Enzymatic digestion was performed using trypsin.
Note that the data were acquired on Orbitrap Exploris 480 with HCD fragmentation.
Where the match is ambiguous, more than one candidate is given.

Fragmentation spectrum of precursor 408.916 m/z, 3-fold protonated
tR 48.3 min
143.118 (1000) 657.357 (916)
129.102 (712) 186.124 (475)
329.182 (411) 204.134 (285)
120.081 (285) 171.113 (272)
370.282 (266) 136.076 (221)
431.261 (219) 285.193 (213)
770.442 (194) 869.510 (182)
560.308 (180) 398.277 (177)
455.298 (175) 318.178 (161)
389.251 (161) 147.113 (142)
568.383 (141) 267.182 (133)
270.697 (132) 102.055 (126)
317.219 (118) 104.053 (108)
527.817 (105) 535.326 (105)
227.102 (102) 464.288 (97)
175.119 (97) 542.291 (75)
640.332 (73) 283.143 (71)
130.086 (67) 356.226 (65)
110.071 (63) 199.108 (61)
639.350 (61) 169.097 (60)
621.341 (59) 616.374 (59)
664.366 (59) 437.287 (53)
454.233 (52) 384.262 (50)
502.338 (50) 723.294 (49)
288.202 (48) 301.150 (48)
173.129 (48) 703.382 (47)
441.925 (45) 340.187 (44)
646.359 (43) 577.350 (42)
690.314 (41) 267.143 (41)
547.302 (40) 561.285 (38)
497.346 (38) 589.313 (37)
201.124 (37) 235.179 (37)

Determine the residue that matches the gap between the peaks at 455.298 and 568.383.
The peaks are 113.085 apart, matching leucine or isoleucine (L/I) with residue mass 113.084.

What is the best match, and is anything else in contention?
  AVGKVLPELNGK (0.99)

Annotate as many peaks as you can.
{"y1": 147.113, "y2": 204.134, "y3": 318.178, "y4": 431.261, "y5": 560.308, "y6": 657.357, "y6^2+": 329.182, "y7": 770.442, "y8": 869.510, "y10^2+": 527.817, "y11^2+": 577.350, "b2": 171.113, "b4": 356.226, "b5": 455.298, "b6": 568.383, "y1-H2O": 129.102, "y1-NH3": 130.086, "y2-H2O": 186.124, "y3-NH3": 301.150, "y5-H2O": 542.291, "y6-H2O": 639.350, "y6-NH3": 640.332, "b5-H2O": 437.287, "a2": 143.118, "int PE-CO": 199.108, "int PE": 227.102, "int VGK": 285.193, "int LPE": 340.187, "int VGKV": 384.262, "int GKVL": 398.277, "int PELN": 454.233, "imm E": 102.055}
Further peaks fit a co-eluting peptide: MKETAEAFLGK/3 at m/z 408.88, with y3 317.219, y4 464.288, y5 535.326, y6 664.366, b6 690.314